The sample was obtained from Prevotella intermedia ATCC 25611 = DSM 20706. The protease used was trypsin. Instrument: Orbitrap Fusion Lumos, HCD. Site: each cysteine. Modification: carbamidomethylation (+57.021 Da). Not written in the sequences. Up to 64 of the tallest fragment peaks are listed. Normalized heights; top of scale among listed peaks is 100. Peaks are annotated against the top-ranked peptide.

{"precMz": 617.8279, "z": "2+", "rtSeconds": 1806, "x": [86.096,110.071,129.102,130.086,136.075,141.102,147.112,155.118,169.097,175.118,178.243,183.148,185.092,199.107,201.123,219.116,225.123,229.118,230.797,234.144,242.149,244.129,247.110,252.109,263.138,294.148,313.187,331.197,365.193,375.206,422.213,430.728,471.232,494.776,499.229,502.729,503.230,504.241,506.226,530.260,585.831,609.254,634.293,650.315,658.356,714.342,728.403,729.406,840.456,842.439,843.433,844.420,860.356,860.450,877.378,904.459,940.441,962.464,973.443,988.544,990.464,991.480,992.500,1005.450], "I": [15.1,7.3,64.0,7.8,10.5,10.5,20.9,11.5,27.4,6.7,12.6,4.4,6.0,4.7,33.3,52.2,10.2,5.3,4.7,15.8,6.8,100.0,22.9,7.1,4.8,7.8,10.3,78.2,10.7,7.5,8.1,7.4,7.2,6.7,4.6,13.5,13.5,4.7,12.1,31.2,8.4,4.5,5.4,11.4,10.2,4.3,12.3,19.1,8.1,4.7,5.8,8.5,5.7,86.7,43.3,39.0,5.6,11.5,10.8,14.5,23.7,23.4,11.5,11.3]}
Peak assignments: 147.112 y1+, 234.144 y2+, 331.197 y3+, 650.315 y6+, 860.450 y8+, 430.728 y8++, 988.544 y9+, 494.776 y9++, 247.110 b2+, 375.206 b3+, 904.459 b8+, 129.102 y1-H2O+, 130.086 y1-NH3+, 313.187 y3-H2O+, 842.439 y8-H2O+, 422.213 y8-NH3++, 840.456 b8-CH4SO+, 219.116 a2+, 585.831 prec-CH4SO++, 530.260 int(PIGFD), 86.096 immonium L/I
Sequence: M(ox)VKPIGFDPSK, probability 99%
Calculated mass: 1233.6427 Da; Bond coverage: 6 of 10; Precursor neutral mass: 1233.641 Da; Order taken from the database: M1-V2, P4-I5, G6-D8